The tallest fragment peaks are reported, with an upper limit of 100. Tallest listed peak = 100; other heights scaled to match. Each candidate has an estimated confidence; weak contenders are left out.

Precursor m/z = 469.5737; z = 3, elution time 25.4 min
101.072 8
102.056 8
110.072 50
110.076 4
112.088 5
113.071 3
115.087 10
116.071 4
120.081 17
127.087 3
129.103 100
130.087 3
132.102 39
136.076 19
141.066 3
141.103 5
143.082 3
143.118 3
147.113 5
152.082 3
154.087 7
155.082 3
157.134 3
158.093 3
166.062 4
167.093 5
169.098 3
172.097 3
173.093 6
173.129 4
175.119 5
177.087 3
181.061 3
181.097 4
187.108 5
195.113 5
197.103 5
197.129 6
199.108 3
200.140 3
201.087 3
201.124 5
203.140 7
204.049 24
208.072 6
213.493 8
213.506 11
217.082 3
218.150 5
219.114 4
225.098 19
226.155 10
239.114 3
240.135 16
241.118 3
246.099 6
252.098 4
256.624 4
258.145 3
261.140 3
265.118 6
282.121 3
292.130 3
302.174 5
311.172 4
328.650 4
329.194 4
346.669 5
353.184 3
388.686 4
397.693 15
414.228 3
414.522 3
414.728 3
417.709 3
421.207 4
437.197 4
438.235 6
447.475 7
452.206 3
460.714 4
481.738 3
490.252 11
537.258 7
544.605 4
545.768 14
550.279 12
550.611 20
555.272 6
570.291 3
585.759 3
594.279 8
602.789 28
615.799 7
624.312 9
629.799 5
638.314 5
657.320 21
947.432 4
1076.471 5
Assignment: KEYQERQQNAL
Confidence: 99%
Molecular formula: C59H95N19O21
Matched intensity: 23%
Cleavages seen: 7 of 10
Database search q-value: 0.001
Protein match: WD repeat and FYVE domain-containing protein 3 (WDFY3, Q8IZQ1)
Protein's organism: Homo sapiens
Residues whose order the peaks leave open: K1-E2, Q4-R6
Peak assignments:
101.072 immonium Q
102.056 immonium E
112.088 immonium R-NH3
132.102 y1
136.076 immonium Y
203.140 y2
240.135 b2-H2O
241.118 b2-NH3
258.145 b2
417.709 b6^2+
421.207 b3
481.738 b7^2+
537.258 b8-NH3^2+
545.768 b8^2+
594.279 b9-NH3^2+
602.789 b9^2+
629.799 b10-NH3^2+
638.314 b10^2+

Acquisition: The sample derives from Homo sapiens. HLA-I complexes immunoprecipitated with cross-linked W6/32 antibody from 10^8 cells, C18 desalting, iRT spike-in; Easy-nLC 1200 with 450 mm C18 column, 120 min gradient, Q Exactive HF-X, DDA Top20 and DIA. Recorded for this sample: strain: HAP1; material: cultured cells; extract: HLA class I immunopeptides (W6/32 immunoprecipitation). Protease: none. The experiment used HCD for fragmentation.